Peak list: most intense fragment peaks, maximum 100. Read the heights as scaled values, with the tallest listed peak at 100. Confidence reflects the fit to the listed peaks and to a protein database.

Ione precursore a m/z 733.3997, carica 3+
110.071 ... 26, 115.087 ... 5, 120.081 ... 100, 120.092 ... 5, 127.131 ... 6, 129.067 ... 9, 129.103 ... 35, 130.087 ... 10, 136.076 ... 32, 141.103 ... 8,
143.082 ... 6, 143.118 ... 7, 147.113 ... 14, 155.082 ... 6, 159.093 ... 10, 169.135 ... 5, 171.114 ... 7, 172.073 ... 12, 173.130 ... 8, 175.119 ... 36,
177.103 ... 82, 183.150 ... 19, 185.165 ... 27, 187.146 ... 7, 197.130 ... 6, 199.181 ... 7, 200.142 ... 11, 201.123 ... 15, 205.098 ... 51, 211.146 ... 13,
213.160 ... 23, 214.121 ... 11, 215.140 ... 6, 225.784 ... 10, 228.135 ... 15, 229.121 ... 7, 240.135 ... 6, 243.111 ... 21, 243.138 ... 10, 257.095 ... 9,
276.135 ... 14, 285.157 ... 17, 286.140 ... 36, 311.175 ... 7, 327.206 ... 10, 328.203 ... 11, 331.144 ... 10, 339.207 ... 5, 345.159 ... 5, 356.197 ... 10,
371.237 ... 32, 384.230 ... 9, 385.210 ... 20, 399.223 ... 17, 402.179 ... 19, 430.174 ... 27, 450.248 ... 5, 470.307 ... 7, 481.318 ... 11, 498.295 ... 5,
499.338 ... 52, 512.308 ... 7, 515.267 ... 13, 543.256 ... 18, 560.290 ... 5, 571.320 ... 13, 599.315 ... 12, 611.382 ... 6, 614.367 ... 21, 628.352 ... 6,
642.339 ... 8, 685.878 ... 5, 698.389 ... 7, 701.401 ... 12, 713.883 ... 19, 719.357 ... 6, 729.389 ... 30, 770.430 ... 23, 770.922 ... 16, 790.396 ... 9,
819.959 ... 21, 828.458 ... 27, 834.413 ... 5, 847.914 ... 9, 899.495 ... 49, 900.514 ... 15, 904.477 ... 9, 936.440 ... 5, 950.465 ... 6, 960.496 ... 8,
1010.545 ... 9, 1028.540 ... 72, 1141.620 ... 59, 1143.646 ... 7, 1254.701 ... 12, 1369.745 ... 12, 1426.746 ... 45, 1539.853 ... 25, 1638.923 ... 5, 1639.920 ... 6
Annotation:
ion	m/z
y1 +R	175.119
y3 +PV	371.237
y4 +K	499.338
y5 +D	614.367
y6 +D	729.389
y7 +V	828.458
y8 +A	899.495
y8 2+	450.248
y9 +E	1028.540
y10 +I	1141.620
y10 2+	571.320
y11 +I	1254.701
y12 +D	1369.745
y13 +G	1426.746
y13 2+	713.883
y14 +L	1539.853
y14 2+	770.430
y15 +V	1638.923
y15 2+	819.959
b2 +GF	205.098
b3 +A	276.135
b6 +GNI	560.290
y6-H2O 2+	356.197
y9-H2O	1010.545
b5-NH3	430.174
b6-NH3	543.256
a2	177.103
int AG	129.067
int LG-CO	143.118
int PV-CO	169.135
int LG	171.114
int GN	172.073
int IV-CO	185.165
int PV	197.130
int NI-CO	200.142
int DI-CO	201.123
int IV	213.160
int NI	228.135
int DI	229.121
int AGN	243.111
int GNI	285.157
int LGD	286.140
int NIV	327.206
int VLGD	385.210
int LGDI	399.223
imm F	120.081
y15 iso1	1639.920
Peptide: GFAGNIVLGDIIEAVDDKPVR (99%)
Molecular formula: C98H160N26O31
Theoretical neutral mass: 2197.1743 Da
Error: +1.4 ppm
Share of listed intensity explained: 69%
Precursor neutral mass: 2197.177 Da
Order not shown by the fragments: G1-F2, G4-I6, P19-V20

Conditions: Proteins were digested with trypsin. The technique used to fragment the peptides was HCD.